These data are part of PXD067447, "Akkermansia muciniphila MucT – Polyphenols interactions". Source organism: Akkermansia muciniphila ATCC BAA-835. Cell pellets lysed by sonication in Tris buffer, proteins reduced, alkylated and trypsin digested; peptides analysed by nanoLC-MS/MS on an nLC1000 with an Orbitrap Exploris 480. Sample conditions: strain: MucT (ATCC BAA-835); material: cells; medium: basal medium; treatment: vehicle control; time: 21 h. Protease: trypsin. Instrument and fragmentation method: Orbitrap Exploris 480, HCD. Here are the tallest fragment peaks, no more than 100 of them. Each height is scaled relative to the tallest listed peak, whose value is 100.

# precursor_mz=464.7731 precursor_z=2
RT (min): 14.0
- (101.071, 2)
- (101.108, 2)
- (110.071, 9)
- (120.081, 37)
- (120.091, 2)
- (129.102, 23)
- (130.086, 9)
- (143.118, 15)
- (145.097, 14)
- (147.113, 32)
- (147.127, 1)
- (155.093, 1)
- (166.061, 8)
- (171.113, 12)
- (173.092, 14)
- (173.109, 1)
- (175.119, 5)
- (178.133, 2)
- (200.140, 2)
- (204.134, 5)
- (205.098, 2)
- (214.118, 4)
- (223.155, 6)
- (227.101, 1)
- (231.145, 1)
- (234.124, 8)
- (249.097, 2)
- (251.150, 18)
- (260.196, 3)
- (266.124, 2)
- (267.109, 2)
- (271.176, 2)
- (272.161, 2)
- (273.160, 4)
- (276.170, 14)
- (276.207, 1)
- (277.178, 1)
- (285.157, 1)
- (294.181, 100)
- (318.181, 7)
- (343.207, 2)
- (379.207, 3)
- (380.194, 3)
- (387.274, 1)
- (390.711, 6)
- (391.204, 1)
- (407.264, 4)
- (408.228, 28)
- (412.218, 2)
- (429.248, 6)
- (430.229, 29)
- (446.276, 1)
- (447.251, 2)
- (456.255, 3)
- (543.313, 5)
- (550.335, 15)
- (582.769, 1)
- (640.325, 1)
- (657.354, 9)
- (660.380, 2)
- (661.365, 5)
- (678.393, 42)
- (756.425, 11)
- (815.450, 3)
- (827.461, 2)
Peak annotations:
  175.119 y1 +R
  387.274 y3 +VL
  550.335 y4 +Y
  678.393 y5 +Q
  815.450 y6 +H
  408.228 y6++
  251.150 b2 +LH
  379.207 b3 +Q
  271.176 y2-NH3
  661.365 y5-NH3
  223.155 a2
  456.255 precursor-NH3++
  101.071 immonium Q
  110.071 immonium H
Candidate peptides:
- LHQYVLR 0.99
Elemental formula: C43H69N13O10 | Explained intensity: 25% | Bonds covered: 5 of 6 | Source protein: TonB C-terminal domain-containing protein (Amuc_0285, B2UMS1)
Likely co-fragmented peptide: TAVNIPEGK [z=2] - y1 147.113, b2 173.092, y2 204.134, b3 272.161, y4 430.229, y5 543.313, y6 657.354, y7 756.425, y8 827.461